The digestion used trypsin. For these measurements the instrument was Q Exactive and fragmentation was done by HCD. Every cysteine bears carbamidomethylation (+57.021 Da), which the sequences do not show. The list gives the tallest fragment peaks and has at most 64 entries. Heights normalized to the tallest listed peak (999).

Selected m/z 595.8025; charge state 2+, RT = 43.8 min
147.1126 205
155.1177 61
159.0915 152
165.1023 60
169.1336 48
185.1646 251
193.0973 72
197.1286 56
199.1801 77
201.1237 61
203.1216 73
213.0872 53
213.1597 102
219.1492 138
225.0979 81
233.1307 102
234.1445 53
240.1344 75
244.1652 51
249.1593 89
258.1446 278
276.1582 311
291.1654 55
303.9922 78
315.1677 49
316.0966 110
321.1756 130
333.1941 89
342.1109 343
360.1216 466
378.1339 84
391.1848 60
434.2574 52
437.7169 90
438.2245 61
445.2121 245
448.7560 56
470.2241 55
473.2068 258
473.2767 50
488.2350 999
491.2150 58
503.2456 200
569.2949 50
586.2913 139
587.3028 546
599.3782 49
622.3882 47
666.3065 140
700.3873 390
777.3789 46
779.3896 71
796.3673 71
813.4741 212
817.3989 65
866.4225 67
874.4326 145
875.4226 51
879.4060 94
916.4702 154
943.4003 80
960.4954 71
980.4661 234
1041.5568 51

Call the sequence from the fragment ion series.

The precursor ion (m/z 595.8025, charge 2+) has a neutral mass of 1189.590 Da.

y series, C-terminal end first, starting from the mass of water plus a proton (19.018):
y1 147.1126: +128.0948 = K
y2 276.1582: +129.0456 = E
y3 391.1848: +115.0266 = D
y4 488.2350: +97.0502 = P
y5 587.3028: +99.0678 = V
y6 700.3873: +113.0845 = L/I
y7 813.4741: +113.0868 = L/I
y8 960.4954: +147.0213 = M(+15.99)
Delta (MH+ - last y): 230.10 = tentatively E + T, or M + V, order unknown

b series, read from the N-terminus, starting from a proton (1.007):
b? 378.1339: +377.1266 = residues left unassigned
b? 491.2150: +113.0811 = L/I

Partial sequence: (230.10 Da)M(ox)LLVPDEK. Mass does not tell L from I, so L stands for either.

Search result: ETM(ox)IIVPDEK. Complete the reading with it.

230.10: ET, 230.090 by calculation
The peptide's calculated mass is 1189.590 Da.

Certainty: 0.99
Peak labels: 147.1126 = y1; 169.1336 = VP-CO internal; 185.1646 = IV-CO internal; 197.1286 = VP internal; 213.0872 = b2-H2O; 213.1597 = IV internal; 258.1446 = y2-H2O; 276.1582 = y2; 360.1216 = b3-H2O; 378.1339 = b3; 391.1848 = y3; 470.2241 = y4-H2O; 473.2068 = b4-H2O; 473.2767 = M(ox)IIV internal; 488.2350 = y4; 491.2150 = b4; 569.2949 = y5-H2O; 586.2913 = b5-H2O; 587.3028 = y5; 700.3873 = y6; 813.4741 = y7; 960.4954 = y8